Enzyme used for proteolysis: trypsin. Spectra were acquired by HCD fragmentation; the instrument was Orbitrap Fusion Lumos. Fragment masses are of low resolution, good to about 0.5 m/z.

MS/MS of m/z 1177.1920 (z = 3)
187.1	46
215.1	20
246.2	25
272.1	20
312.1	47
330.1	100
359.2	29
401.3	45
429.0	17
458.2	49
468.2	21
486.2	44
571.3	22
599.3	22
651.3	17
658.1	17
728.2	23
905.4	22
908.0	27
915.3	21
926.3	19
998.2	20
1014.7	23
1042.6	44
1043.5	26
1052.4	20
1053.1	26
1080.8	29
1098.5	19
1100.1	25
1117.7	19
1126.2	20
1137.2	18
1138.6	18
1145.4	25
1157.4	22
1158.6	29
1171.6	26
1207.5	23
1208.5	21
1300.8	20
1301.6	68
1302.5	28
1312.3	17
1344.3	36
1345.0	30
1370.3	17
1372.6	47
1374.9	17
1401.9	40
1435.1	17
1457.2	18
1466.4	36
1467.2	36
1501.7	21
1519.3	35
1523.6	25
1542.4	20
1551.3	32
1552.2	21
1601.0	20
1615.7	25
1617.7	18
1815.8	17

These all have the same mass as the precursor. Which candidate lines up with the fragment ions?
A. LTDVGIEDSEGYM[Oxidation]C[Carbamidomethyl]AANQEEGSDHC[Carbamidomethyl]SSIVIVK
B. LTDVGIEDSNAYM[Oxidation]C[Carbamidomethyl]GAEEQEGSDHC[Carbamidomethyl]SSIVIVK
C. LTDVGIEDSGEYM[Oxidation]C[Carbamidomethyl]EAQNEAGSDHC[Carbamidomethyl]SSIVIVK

Candidate C. Per candidate, the matched b and y ions number 25 for A, 25 for B and 29 for C.

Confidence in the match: 0.90
Fragment annotation: 246.2 = y2+, 359.2 = y3+, 458.2 = y4+, 571.3 = y5+, 905.4 = y8+, 1042.6 = y9+, 1157.4 = y10+, 1301.6 = y12+, 651.3 = y12++, 1372.6 = y13+, 1501.7 = y14+, 1615.7 = y15+, 908.0 = y17++, 1052.4 = y19++, 1126.2 = y20++, 1207.5 = y21++, 1300.8 = y23++, 1344.3 = y24++, 1401.9 = y25++, 1466.4 = y26++, 1551.3 = y28++, 1601.0 = y29++, 215.1 = b2+, 330.1 = b3+, 429.0 = b4+, 486.2 = b5+, 599.3 = b6+, 728.2 = b7+, 1014.7 = b18++, 1457.2 = y26-H2O++, 312.1 = b3-H2O+, 468.2 = b5-H2O+, 1098.5 = b11-H2O+, 187.1 = a2+, 1043.5 = y9+ M+1, 1302.5 = y12+ M+1